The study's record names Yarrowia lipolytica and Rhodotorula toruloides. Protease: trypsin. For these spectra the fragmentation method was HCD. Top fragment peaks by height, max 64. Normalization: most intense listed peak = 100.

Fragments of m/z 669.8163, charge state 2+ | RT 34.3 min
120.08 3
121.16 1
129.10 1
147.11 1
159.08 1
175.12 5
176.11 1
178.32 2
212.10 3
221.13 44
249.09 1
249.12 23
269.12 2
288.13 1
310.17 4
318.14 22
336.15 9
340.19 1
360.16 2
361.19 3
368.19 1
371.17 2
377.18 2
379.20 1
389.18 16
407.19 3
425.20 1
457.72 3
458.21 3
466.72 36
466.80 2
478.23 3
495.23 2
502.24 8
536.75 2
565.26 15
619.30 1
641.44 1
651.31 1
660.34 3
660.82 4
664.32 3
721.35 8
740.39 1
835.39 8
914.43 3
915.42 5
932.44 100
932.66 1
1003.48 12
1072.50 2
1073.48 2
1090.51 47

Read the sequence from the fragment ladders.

The precursor ion at m/z 669.8163 carries charge 2+, so its neutral mass is 1337.618 Da.

y ions read from the C-terminal end; the starting point is water plus a proton (19.018):
y1 175.12: +156.10 = R
y3 377.18: +202.06 = a gap, perhaps A + M, or D + S
y4 478.23: +101.05 = T
y5 565.26: +87.03 = S
y6 664.32: +99.06 = V
y7 721.35: +57.03 = G
y8 835.39: +114.04 = N
y9 932.44: +97.05 = P
y10 1003.48: +71.04 = A
y11 1090.51: +87.03 = S
From the final y ion to the whole peptide (MH+): 248.12 = a gap, perhaps F + T

Starting from a proton (1.007), the b series reads from the N-terminus:
b2 249.12: +248.11 = a gap, perhaps F + T
b3 336.15: +87.03 = S
b4 407.19: +71.04 = A

What the steps support is <248.11>SAPNGVST<202.06>R; they leave the rest open.

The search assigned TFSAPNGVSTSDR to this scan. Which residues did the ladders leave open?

TF weighs 248.116, for the gap of 248.11.
SD weighs 202.059, for the gap of 202.06.
Peptide mass: 1337.621 Da (calculated).

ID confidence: 0.99
Peak annotations: 120.08 = immonium F, 159.08 = internal SA, 175.12 = y1, 212.10 = internal PN, 221.13 = a2, 249.12 = b2, 269.12 = internal PNG, 318.14 = b3-H2O, 336.15 = b3, 368.19 = internal PNGV, 377.18 = y3, 389.18 = b4-H2O, 407.19 = b4, 457.72 = y9-H2O 2+, 458.21 = y9-NH3 2+, 466.72 = y9 2+, 478.23 = y4, 502.24 = y10 2+, 536.75 = y11-H2O 2+, 565.26 = y5, 619.30 = y12 2+, 660.82 = parent-H2O 2+, 664.32 = y6, 721.35 = y7, 835.39 = y8, 914.43 = y9-H2O, 915.42 = y9-NH3, 932.44 = y9, 1003.48 = y10, 1072.50 = y11-H2O, 1073.48 = y11-NH3, 1090.51 = y11